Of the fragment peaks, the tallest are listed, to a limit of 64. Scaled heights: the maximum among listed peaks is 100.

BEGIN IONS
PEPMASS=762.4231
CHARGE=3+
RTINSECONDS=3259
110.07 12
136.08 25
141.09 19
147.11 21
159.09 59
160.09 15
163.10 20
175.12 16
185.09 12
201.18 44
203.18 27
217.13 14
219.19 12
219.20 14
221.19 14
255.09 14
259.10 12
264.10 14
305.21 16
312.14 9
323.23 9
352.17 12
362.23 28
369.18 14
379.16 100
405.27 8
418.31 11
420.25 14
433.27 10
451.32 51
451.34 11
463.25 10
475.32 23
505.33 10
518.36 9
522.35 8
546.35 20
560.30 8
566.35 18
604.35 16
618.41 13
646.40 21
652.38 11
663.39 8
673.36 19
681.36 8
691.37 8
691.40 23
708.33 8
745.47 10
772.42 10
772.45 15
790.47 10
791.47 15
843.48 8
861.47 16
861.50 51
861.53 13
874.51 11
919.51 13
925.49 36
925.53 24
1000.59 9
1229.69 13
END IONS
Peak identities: 451.32: y1, 566.35: y2, 681.36: y3, 925.49: y5, 463.25: y5²⁺, 362.23: b1, 475.32: b2, 604.35: b3, 691.40: b4, 790.47: b5, 861.50: b6, 772.45: b5-H2O, 843.48: b6-H2O, 1229.69: b9-H2O, 159.09: imm(W), 305.21: tag ion
Ranking: {"[iTRAQ8plex]-GLESVAWLSLPFN[Deamidated]DK[iTRAQ8plex]": "98%"}
Modified residues: an iTRAQ 8-plex tag on the N-terminus, deamidation on N13 and an iTRAQ 8-plex tag on K15
Theoretical neutral mass: 2284.2565 Da
Error: -3.9 ppm
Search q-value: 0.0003
Residues whose order the peaks leave open: W7-L10, P11-F12

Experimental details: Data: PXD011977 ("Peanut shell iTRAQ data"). Sample: Arachis hypogaea. Experimental condition: run type: fraction series; material: shell; extract: high-pH reversed-phase peptide fraction; itraq channels: mixed treatment conditions. Proteolysis: trypsin. Instrument: TripleTOF 5600.